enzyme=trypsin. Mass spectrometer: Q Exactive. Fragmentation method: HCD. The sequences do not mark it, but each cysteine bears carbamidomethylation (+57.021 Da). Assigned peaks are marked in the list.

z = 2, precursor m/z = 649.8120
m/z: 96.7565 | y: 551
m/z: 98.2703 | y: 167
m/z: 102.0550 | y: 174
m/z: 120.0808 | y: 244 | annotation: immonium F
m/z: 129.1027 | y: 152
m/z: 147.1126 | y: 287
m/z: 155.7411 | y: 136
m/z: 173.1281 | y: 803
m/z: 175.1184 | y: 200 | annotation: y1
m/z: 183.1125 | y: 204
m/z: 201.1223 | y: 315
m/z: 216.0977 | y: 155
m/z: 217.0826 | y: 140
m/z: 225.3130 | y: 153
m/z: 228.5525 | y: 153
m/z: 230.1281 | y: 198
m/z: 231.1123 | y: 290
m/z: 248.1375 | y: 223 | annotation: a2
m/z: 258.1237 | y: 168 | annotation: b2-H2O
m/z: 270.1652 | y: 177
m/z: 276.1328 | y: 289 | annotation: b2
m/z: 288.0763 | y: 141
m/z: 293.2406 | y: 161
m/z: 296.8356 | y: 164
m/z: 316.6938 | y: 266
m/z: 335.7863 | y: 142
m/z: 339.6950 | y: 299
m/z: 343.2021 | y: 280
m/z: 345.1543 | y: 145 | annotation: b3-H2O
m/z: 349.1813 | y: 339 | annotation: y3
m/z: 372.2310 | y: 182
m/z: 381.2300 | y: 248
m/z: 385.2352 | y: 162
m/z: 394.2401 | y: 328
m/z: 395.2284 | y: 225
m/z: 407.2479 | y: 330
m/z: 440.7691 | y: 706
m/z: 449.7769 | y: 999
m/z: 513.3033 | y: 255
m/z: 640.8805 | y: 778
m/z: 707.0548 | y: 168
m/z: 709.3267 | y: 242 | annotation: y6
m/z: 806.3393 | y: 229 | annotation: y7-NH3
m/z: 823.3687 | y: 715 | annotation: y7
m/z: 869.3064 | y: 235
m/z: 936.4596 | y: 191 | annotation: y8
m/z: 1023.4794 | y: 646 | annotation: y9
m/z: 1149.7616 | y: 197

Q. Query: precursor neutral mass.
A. 1297.609 Da, which is the difference m/z − 1.00728 multiplied by 2.

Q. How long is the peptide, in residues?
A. Residues: 11.

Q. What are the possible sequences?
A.
1. QFSLNTCVSSR, probability 0.99

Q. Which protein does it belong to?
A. FZ domain-containing protein (TRIADDRAFT_61336, B3SAP9, Trichoplax adhaerens), residues 153 to 163.

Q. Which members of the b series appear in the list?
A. b2.

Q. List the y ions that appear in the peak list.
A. y1, y3, y6, y7, y8 and y9.